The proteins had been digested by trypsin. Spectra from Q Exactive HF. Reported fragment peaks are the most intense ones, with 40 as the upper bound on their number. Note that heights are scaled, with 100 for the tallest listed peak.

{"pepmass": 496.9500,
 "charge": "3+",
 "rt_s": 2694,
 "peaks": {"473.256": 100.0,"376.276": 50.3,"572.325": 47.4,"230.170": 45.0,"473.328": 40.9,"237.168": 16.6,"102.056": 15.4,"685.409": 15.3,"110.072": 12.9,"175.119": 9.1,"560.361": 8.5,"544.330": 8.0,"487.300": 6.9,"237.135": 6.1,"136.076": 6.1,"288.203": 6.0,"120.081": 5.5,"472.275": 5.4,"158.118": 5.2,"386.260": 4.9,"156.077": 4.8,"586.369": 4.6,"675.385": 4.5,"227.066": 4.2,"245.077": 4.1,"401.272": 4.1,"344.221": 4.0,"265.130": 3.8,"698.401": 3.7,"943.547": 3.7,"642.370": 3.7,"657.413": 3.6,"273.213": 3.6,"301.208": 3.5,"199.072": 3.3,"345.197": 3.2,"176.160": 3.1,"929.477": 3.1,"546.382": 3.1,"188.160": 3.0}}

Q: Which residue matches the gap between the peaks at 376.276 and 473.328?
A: The spacing of 97.052 matches proline (P), whose residue mass is 97.053.

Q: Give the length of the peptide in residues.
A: Its length is 10 residues.

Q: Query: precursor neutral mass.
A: 1487.828 Da [(m/z − 1.00728) × 3].

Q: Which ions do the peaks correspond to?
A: immonium E = 102.056, int. ED-H2O = 227.066, whole tag = 230.170, y2^2 = 237.168, int. ED = 245.077, a1 = 273.213, b1 = 301.208, y1 = 376.276, b3 = 473.256, y2 = 473.328, a4 = 544.330, y3 = 560.361, b4 = 572.325, a5 = 657.413, y4 = 675.385, b5 = 685.409, b7 = 929.477

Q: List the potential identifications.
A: [TMT6plex]-AGDVLEDSPK[TMT6plex], 99%

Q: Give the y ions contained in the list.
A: y1, y2, y3 and y4.

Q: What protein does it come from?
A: Hepatoma-derived growth factor (Hdgf, P51859), residues 158 to 167.

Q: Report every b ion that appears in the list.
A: b1, b3, b4, b5 and b7.

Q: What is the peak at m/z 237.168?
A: Ion y2^2 is the peak at m/z 237.168: the last 2 residues (PK), charge 2+.